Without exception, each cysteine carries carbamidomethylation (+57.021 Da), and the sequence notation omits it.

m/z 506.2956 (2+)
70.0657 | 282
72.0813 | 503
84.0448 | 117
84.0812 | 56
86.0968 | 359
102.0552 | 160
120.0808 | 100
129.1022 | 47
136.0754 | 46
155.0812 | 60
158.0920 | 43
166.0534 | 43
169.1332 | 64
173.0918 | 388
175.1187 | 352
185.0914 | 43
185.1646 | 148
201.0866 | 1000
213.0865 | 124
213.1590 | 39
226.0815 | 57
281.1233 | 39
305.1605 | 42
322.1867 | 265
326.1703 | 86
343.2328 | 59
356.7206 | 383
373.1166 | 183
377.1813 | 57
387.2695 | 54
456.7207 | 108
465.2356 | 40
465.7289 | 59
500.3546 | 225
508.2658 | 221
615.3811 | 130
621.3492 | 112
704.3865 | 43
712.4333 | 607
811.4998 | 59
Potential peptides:
#1 AEVPDIVLR	99%
Molecular formula: C45H78N12O14
Calculated monoisotopic mass: 1010.5760 Da
Mass error: +0.6 ppm
Share of listed intensity explained: 75%
Bond coverage: 6 of 8
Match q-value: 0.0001
Protein: Ribosomal protein uS12 methylthiotransferase RimO (rimO, A3DDZ7)
Taxon: Acetivibrio thermocellus
Neutral mass: 1010.577 Da
Peak labels:
y1	175.12
y3	387.27
y4	500.35
y5	615.38
y6	712.43
y6 2+	356.72
y7	811.50
b2	201.09
y1-NH3	158.09
a2	173.09
internal PD-CO	185.09
internal IV-CO	185.16
internal PD	213.09
internal IV	213.16
internal EVP	326.17
immonium P	70.07
immonium V	72.08
immonium E-H2O	84.04
immonium L/I	86.10
immonium E	102.06

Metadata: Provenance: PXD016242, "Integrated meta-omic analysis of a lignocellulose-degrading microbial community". Conditions of this sample: organism: SEM1b microbial consortium (Ruminiclostridium thermocellum, Coprothermobacter proteolyticus, Methanothermobacter thermautotrophicus and others); material: cells from culture; medium: spruce cellulose medium; time: 18 h. Peptides were generated by digestion with trypsin. Which instrument and fragmentation? Q Exactive and HCD.